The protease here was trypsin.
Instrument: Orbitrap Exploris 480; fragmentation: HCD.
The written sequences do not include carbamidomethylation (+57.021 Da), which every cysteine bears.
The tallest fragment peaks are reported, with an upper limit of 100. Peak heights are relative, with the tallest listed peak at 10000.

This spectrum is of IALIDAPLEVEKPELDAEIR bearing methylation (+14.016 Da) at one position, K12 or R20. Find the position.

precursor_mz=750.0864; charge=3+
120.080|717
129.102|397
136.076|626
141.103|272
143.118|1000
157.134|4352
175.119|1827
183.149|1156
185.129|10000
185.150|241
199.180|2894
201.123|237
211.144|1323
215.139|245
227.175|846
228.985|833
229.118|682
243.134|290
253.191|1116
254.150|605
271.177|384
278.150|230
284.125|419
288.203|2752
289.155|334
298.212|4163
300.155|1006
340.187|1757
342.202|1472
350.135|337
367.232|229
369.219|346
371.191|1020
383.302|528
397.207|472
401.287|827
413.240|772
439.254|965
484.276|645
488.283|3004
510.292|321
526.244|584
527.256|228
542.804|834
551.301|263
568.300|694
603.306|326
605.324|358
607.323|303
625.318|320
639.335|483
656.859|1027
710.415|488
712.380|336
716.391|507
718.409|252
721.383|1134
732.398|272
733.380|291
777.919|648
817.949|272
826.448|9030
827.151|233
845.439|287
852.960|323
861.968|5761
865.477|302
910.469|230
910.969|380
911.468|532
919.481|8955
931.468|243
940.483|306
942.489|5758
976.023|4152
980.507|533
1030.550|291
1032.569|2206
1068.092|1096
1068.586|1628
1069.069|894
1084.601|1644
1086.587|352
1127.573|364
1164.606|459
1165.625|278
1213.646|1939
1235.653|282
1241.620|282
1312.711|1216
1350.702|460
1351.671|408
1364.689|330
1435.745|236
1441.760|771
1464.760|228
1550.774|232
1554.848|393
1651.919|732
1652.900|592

The modification lies on K12, hence IALIDAPLEVEK(me)PELDAEIR. When tested against y2 at 288.203, y4 at 488.283 and y8 at 942.489, the placement at K12 holds and the placement at R20 does not.

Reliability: 90%
Fragment matches: 185.129 [b2] | 826.448 [y14²⁺] | 919.481 [y16²⁺] | 861.968 [y15²⁺] | 942.489 [y8] | 157.134 [a2] | 298.212 [b3] | 976.023 [y17²⁺] | 488.283 [y4] | 199.180 [internal LI-CO] | 288.203 [y2] | 1032.569 [y18²⁺] | 1213.646 [y10] | 175.119 [y1] | 340.187 [internal PLE] | 1084.601 [y9] | 1068.586 [y19²⁺ M+1] | 342.202 [internal LID] | 211.144 [internal PL] | 1312.711 [y11] | 183.149 [internal PL-CO] | 721.383 [y12²⁺] | 1068.092 [y19²⁺] | 656.859 [y11²⁺] | 300.155 [internal IDA] | 439.254 [internal PLEV] | 227.175 [internal LI] | 542.804 [y9²⁺] | 413.240 [internal ALID] | 1441.760 [y12] | 568.300 [internal PLEVE] | 229.118 [internal ID] | 777.919 [y13²⁺] | 911.468 [y16-NH3²⁺ M+1] | 716.391 [y6] | 397.207 [internal IDAP] | 284.125 [internal DAP] | 1554.848 [y13] | 271.177 [y2-NH3] | 910.969 [y16-NH3²⁺] | 712.380 [y12-H2O²⁺] | 603.306 [y5] | 852.960 [y15-H2O²⁺] | 607.323 [y10²⁺] | 243.134 [internal LE] | 845.439 [y7] | 215.139 [internal LE-CO] | 201.123 [internal ID-CO] | 910.469 [y16-H2O²⁺]